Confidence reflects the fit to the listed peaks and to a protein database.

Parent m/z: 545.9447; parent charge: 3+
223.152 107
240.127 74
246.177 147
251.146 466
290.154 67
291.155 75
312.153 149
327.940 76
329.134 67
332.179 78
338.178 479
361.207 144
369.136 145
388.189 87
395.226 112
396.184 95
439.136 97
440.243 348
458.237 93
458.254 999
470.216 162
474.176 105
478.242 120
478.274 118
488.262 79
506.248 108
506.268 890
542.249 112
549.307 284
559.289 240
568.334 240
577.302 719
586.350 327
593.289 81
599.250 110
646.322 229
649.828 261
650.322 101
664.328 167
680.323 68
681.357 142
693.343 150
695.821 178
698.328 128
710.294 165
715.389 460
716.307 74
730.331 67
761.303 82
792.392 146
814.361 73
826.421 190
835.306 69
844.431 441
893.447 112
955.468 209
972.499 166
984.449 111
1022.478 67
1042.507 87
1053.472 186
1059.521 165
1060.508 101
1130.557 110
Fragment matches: 246.177 = y2 +VK, 361.207 = y3 +D, 458.254 = y4 +P, 586.350 = y5 +K, 715.389 = y6 +E, 844.431 = y7 +E, 972.499 = y8 +Q, 1059.521 = y9 +S, 1130.557 = y10 +A, 649.828 = y12^2 +PA, 693.343 = y13^2 +S, 251.146 = b2 +HL, 338.178 = b3 +S, 506.268 = b5 +PA, 577.302 = b6 +A, 664.328 = b7 +S, 792.392 = b8 +Q, 695.821 = b13^2, 440.243 = y4-H2O, 568.334 = y5-H2O, 826.421 = y7-H2O, 955.468 = y8-NH3, 478.242 = y8-NH3^2, 1042.507 = y9-NH3, 488.262 = b5-H2O, 559.289 = b6-H2O, 646.322 = b7-H2O, 388.189 = b8-NH3^2, 223.152 = a2, 478.274 = a5, 549.307 = a6, 312.153 = int. PDV, 470.216 = int. EKPD, 474.176 = int. SQEE
Proposed peptide: HLSPAASQEEKPDVK
Reliability: almost certain, 99%
Mods: none | Chemical formula: C70H114N20O25 | Monoisotopic mass: 1634.8264 Da | Precursor error: -8.6 ppm | Explained intensity: 76% | Stretches of unproven order: H1-L2, P4-A5, V14-K15

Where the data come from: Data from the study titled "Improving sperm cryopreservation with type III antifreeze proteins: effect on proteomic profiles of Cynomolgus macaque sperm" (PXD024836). Sample conditions: organism: Macaca fascicularis; material: sperm. Enzyme: trypsin. Spectra from timsTOF Pro.